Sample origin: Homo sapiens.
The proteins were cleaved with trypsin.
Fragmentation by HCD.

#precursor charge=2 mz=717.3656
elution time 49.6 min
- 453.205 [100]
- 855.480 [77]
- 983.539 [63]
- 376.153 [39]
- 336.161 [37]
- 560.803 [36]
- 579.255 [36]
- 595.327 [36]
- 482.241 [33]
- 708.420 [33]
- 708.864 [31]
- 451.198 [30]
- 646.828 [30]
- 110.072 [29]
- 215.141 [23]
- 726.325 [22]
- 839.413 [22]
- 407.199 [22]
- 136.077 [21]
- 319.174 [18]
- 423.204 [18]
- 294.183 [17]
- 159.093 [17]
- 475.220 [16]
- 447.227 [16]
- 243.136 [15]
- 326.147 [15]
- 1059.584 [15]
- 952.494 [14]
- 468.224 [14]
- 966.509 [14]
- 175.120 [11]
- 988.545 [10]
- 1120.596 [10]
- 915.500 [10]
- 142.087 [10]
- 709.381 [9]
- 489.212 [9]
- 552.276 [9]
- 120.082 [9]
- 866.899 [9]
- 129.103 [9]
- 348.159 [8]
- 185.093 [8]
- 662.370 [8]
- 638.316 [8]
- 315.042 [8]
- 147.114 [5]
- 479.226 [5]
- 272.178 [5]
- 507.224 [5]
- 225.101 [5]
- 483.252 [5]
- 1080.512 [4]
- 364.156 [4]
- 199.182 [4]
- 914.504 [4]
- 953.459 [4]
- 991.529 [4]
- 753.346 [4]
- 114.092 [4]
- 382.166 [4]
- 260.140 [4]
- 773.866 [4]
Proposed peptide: [Acetyl]-VGDHQFLLYSGR - almost certain
Modifications: acetylation on the N-terminus
Formula: C65H96N18O19
Calculated monoisotopic mass: 1432.7099 Da
Precursor error: +4.7 ppm
Explained intensity: 49%
Backbone bonds with an ion: 9 of 11
Protein match: Uncharacterized protein KIAA2013 (KIAA2013, Q8IYS2)
Fragment ions: [(110.072, "imm H"), (114.092, "a1"), (120.082, "imm F"), (136.077, "imm Y"), (142.087, "b1"), (175.120, "y1"), (319.174, "y3"), (423.204, "a4"), (451.198, "b4"), (482.241, "y4"), (560.803, "y9(2+)"), (579.255, "b5"), (595.327, "y5"), (638.316, "y11-17(2+)"), (646.828, "y11(2+)"), (726.325, "b6"), (839.413, "b7"), (855.480, "y7"), (952.494, "b8"), (966.509, "y8-17"), (983.539, "y8"), (1120.596, "y9")]